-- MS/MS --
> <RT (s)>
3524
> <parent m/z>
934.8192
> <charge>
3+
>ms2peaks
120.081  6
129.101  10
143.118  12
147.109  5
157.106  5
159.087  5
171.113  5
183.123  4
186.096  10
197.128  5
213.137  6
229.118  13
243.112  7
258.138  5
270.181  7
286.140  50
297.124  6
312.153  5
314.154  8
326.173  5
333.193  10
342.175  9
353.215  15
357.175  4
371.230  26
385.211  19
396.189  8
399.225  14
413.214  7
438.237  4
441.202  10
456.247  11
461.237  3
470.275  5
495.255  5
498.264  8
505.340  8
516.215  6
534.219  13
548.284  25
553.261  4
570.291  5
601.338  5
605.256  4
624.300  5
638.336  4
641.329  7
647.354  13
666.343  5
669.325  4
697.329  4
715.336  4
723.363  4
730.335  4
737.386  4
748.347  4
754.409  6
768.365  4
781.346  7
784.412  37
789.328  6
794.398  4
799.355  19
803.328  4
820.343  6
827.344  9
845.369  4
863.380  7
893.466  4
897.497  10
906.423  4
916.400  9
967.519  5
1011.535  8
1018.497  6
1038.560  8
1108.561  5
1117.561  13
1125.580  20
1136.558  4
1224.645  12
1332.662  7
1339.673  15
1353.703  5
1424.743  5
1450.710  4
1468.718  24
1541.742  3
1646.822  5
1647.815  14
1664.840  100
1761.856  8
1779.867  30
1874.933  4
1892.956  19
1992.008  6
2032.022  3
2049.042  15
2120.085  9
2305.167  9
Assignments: 333.193 [y2 +WK], 548.284 [y4 +SQ], 647.354 [y5 +V], 784.412 [y6 +H], 897.497 [y7 +I], 1011.535 [y8 +N], 1125.580 [y9 +N], 1224.645 [y10 +V], 1339.673 [y11 +D], 1468.718 [y12 +E], 1664.840 [y14 +PV], 1779.867 [y15 +D], 1892.956 [y16 +L], 1992.008 [y17 +V], 2049.042 [y18 +G], 2120.085 [y19 +A], 1117.561 [y20(2+) +N], 2305.167 [y21 +A], 229.118 [b2 +LD], 286.140 [b3 +G], 399.225 [b4 +I], 754.409 [b8], 129.101 [y1-H2O], 1108.561 [y9-NH3], 1450.710 [y12-H2O], 1646.822 [y14-H2O], 1647.815 [y14-NH3], 1761.856 [y15-H2O], 1874.933 [y16-H2O], 2032.022 [y18-NH3], 666.343 [b7-NH3], 737.386 [b8-NH3], 794.398 [b9-NH3], 893.466 [b10-NH3], 371.230 [a4], 143.118 [int. GI-CO], 171.113 [int. GI], 197.128 [int. PV], 270.181 [int. GIV], 312.153 [int. DPV], 326.173 [int. LDP], 342.175 [int. NNI], 385.211 [int. DGIV], 441.202 [int. DPVE]
Sequence: LDGIVANAGVLDPVEDVNNIHVSQWK - confident
Elemental formula: C124H196N34O40
Theoretical neutral mass: 2801.4348 Da
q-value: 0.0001

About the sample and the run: The protease used was trypsin.